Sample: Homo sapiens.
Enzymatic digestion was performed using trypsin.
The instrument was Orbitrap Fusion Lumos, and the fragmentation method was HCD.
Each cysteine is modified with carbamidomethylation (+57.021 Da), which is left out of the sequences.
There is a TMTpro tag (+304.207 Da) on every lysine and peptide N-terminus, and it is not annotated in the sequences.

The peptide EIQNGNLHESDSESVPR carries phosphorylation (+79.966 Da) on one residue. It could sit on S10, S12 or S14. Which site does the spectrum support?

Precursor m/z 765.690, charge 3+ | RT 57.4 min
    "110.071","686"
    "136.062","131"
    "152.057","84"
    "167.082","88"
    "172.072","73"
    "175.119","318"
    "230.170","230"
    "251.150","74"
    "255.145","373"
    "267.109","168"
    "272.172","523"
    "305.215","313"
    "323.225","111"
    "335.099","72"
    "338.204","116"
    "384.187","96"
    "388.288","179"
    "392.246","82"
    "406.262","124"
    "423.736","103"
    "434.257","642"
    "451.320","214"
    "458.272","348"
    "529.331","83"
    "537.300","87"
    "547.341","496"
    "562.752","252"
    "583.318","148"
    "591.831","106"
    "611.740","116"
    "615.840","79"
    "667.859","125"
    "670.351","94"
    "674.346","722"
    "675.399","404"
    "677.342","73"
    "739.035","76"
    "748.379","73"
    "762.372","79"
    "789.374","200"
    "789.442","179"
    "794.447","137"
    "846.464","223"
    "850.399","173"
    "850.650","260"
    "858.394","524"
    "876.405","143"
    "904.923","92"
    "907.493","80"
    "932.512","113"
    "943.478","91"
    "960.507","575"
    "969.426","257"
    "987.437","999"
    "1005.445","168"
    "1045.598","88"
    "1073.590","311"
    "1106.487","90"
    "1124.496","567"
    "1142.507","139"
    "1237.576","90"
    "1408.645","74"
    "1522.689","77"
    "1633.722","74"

The ion evidence from y6 at 674.346 and y7 at 789.374 matches a modified S10 and not a modification on S12. S10 fits y4 at 458.272, y6 at 674.346 and y7 at 789.374; the alternative, S14, fails to. Site: S10. Peptide: EIQNGNLHES(ph)DSESVPR.

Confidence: firm
Peak assignments: 110.071 imm(H) | 172.072 internal-NG | 175.119 y1 | 251.150 internal-LH | 255.145 y2-NH3 | 267.109 internal-HE | 272.172 y2 | 305.215 intact tag | 406.262 a1 | 434.257 b1 | 458.272 y4 | 529.331 b2-H2O | 547.341 b2 | 562.752 y10-H3PO4^2+ | 611.740 y10^2+ | 670.351 b9^2+ | 674.346 y6 | 675.399 b3 | 762.372 b11-H3PO4^2+ | 789.374 y7 | 789.442 b4 | 846.464 b5 | 858.394 y8-H3PO4 | 932.512 a6 | 943.478 b6-NH3 | 960.507 b6 | 987.437 y9-H3PO4 | 1045.598 a7 | 1073.590 b7 | 1124.496 y10-H3PO4 | 1237.576 y11-H3PO4 | 1408.645 y13-H3PO4 | 1522.689 y14-H3PO4